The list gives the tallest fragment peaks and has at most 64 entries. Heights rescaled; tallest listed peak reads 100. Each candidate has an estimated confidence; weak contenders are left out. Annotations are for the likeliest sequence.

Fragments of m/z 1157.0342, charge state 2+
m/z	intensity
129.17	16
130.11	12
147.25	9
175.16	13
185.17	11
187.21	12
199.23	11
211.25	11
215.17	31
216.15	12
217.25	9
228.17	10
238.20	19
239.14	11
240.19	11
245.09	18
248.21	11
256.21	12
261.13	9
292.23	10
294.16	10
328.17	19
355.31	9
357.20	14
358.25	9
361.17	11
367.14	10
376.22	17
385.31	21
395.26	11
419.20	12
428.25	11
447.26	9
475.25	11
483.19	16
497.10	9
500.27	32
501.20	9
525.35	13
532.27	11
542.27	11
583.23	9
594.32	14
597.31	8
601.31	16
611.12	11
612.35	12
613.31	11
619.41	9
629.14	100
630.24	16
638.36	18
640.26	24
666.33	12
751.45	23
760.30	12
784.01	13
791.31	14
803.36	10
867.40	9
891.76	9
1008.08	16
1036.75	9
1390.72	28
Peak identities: {"147.25": "y1", "248.21": "y2", "361.17": "y3", "475.25": "y4", "638.36": "y5", "751.45": "y6", "1390.72": "y13", "256.21": "b2", "385.31": "b3", "500.27": "b4", "629.14": "b5", "760.30": "b6", "129.17": "y1-H2O", "238.20": "b2-H2O", "367.14": "b3-H2O", "483.19": "b4-NH3", "228.17": "a2", "357.20": "a3", "601.31": "a5", "501.20": "b4 13C", "630.24": "b5 13C"}
Sequence: [Acetyl]-VNEDEMYPGEAGIDIYNLTK
Conf.: probable, 85%
Also possible: something unlisted, unlikely, 15%
Modifications: acetylation on the N-terminus; Elemental formula: C101H153N23O37S; Calculated monoisotopic mass: 2312.0518 Da; Precursor error: +0.9 ppm; Share of listed intensity explained: 44%; Cleavages seen: 12 of 19; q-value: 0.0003

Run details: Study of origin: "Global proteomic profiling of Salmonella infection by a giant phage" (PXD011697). Sample source (organism): Salmonella phage SPN3US. Recorded for this sample: material: cells; medium: M9CA medium with glucose. Cleaved with trypsin. Instrument of acquisition: Orbitrap Fusion Lumos. Low-resolution MS/MS; allow 0.5 m/z on fragment masses.